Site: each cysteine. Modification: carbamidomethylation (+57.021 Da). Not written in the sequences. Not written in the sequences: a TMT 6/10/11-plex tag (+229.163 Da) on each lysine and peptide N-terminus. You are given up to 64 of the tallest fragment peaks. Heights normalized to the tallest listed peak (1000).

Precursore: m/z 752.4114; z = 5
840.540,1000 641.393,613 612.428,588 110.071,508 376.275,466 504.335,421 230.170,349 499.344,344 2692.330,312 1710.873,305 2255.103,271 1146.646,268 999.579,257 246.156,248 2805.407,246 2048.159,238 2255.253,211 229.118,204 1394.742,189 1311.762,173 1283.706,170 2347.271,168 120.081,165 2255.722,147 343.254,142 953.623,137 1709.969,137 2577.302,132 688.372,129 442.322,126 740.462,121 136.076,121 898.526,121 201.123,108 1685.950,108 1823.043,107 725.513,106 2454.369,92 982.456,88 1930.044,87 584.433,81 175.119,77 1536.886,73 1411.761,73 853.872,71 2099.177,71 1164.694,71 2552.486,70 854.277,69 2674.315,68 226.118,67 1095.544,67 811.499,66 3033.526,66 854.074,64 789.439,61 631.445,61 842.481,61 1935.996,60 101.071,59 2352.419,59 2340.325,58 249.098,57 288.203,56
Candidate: LVGILDILDEENRLPQPSDQHFTSAVHQK (99%)
Mods: only the fixed ones | Elemental formula: C161[13C]8H271N43[15N]2O51 | Theoretical neutral mass: 3757.0205 Da | Precursor error: +0.0 ppm | Backbone bonds with an ion: 22 of 28 | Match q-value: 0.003 | Protein match: Unconventional myosin-VI (MYO6, Q9UM54) | Species: Homo sapiens | Precursor neutral mass: 3757.021 Da
Explained peaks: 376.28 is y1+, 504.34 is y2+, 641.39 is y3+, 740.46 is y4+, 811.50 is y5+, 898.53 is y6+, 999.58 is y7+, 1146.65 is y8+, 1283.71 is y9+, 1411.76 is y10+, 1710.87 is y13+, 1936.00 is y15+, 2577.30 is y20+, 2692.33 is y21+, 2805.41 is y22+, 3033.53 is y24+, 343.25 is b1+, 442.32 is b2+, 499.34 is b3+, 612.43 is b4+, 725.51 is b5+, 840.54 is b6+, 953.62 is b7+, 1709.97 is b13+, 1823.04 is b14+, 2048.16 is b16+, 2347.27 is b19+, 1394.74 is y10-NH3+, 2674.32 is y21-H2O+, 584.43 is a4+, 201.12 is int. LD-CO, 226.12 is int. PQ, 229.12 is int. LD, 101.07 is Imm-Q, 110.07 is Imm-H, 120.08 is Imm-F, 230.17 is whole tag

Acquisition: Organism(s): Homo sapiens. Experimental condition: material: esophageal biopsy; multiplexed: Barrett's esophagus, paired adjacent normal and non-Barrett's control biopsies. Protease used: trypsin. What were the spectra measured on? Q Exactive HF-X. Note that fragments of known charge are reported as if singly charged.